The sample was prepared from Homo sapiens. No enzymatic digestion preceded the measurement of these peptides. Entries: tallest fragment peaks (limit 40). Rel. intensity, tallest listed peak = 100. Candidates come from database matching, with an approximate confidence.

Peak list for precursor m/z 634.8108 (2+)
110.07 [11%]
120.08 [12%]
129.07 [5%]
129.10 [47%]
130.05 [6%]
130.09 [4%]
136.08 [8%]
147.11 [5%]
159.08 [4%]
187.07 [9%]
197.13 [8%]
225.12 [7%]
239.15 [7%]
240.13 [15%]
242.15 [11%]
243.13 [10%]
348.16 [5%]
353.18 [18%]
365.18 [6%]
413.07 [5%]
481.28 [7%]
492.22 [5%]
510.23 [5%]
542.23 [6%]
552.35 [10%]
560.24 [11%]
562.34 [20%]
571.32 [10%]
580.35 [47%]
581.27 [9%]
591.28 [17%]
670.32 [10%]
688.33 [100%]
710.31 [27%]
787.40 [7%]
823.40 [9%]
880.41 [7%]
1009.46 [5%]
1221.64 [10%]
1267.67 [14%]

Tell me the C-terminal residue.
That is leucine or isoleucine (L/I).

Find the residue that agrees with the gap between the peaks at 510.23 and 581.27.
Taking the difference yields 71.04, in agreement with alanine (A), residue mass 71.04.

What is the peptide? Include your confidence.
1) HADSVAELGEQI: 99%

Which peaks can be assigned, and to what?
510.23 [b5]; 581.27 [b6 +A]; 710.31 [b7 +E]; 823.40 [b8 +L]; 880.41 [b9 +G]; 1009.46 [b10 +E]; 242.15 [y2-H2O]; 243.13 [y2-NH3]; 492.22 [b5-H2O]; 110.07 [imm. H]

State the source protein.
Myosin-2 (MYH2, Q9UKX2), residues 1202 to 1213 (other genes whose proteins hold it: 5).

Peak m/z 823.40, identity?
m/z 823.40 is identified as b8, representing the first 8 residues (HADSVAEL), charge 1+.

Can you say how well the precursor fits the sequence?
Calculation gives m/z 634.8095, hence an error of +2.0 ppm.

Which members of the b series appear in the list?
b5, b6, b7, b8, b9 and b10.